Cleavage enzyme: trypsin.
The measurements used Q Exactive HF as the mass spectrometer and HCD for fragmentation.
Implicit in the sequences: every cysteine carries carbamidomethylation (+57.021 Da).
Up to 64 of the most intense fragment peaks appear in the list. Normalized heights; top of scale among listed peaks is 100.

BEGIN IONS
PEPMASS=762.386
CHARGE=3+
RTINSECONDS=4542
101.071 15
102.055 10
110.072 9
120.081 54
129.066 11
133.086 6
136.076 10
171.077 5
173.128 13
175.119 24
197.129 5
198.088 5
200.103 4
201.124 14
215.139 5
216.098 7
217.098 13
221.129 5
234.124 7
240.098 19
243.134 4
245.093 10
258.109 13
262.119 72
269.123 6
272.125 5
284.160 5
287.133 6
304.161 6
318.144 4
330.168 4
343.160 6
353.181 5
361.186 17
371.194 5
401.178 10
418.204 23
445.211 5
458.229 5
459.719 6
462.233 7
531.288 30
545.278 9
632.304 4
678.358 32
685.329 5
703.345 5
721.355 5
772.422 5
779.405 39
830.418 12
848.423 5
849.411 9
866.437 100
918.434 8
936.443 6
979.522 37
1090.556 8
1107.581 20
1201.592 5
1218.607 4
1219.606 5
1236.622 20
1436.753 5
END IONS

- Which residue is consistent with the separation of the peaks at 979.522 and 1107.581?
  The distance between the peaks is 128.059, which fits the residue mass of glutamine (Q), 128.059.

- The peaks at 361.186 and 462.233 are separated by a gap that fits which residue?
  The step is 101.047; threonine (T) has residue mass 101.048 and matches it.

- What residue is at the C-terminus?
  Arginine, i.e. R.

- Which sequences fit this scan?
  - FNVTTSAQSIEQLSTFLNER (99%)

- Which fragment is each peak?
  101.071 imm. Q; 102.055 imm. E; 120.081 imm. F; 173.128 internal VT-CO; 175.119 y1; 198.088 internal QS-H2O; 200.103 internal AQ; 201.124 internal VT; 215.139 internal IE-CO; 216.098 internal QS; 234.124 a2; 240.098 internal EQ-H2O; 243.134 internal IE; 245.093 b2-NH3; 258.109 internal EQ; 262.119 b2; 287.133 y2-NH3; 304.161 y2; 330.168 internal SIE; 353.181 internal IEQ-H2O; 361.186 b3; 371.194 internal IEQ; 401.178 y3-NH3; 418.204 y3; 445.211 b4-NH3; 462.233 b4; 531.288 y4; 632.304 b6-H2O; 678.358 y5; 703.345 b7-H2O; 721.355 b7; 779.405 y6; 848.423 y7-H2O; 849.411 b8; 866.437 y7; 918.434 b9-H2O; 936.443 b9; 979.522 y8; 1090.556 y9-NH3; 1107.581 y9; 1218.607 y10-H2O; 1219.606 y10-NH3; 1236.622 y10

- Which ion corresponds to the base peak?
  The annotation at m/z 866.437 is y7, which stands for the last 7 residues (STFLNER), charge 1+.

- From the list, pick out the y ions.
  y1, y2, y3, y4, y5, y6, y7, y8, y9 and y10.

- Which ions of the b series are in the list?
  b2, b3, b4, b7, b8 and b9.